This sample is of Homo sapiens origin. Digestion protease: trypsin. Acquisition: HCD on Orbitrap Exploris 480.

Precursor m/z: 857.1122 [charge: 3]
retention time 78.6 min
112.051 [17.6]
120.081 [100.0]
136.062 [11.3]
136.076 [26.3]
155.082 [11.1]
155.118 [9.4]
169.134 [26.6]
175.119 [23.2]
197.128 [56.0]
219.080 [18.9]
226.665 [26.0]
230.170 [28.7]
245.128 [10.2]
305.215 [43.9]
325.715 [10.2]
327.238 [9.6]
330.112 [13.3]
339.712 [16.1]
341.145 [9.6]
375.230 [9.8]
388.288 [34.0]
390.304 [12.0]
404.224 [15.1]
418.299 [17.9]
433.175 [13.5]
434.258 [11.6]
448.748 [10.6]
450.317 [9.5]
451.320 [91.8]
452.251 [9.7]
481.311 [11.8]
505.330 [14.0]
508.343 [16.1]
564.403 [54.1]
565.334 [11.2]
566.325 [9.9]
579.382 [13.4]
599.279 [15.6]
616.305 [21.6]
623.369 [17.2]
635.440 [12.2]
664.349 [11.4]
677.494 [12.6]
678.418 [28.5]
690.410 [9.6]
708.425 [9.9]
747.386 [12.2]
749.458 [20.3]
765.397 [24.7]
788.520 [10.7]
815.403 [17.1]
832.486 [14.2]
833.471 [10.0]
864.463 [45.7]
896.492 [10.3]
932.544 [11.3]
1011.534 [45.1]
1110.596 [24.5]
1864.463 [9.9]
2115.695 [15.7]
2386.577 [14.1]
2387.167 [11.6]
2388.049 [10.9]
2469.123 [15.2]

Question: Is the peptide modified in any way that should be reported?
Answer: Yes, the peptide bears a TMTpro tag on the N-terminus, oxidation on M1 and oxidation on M5.

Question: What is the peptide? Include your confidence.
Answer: [TMTpro]-M[Oxidation]LIAM[Oxidation]VDVIFADVAQPDQTR
Est. probability: 99%

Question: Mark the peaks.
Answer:
y1: 175.119
y3: 404.224
y5: 616.305
y7: 815.403
b1: 452.251
b2: 565.334
b3: 678.418
b4: 749.458
b5: 896.492
b7: 1110.596
y5-NH3: 599.279
QPD internal: 341.145
AM[Oxidation]VD internal: 433.175
imm F: 120.081
intact tag: 305.215

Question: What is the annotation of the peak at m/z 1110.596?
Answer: The ion b7 accounts for m/z 1110.596: the first 7 residues (MLIAMVD), charge 1+.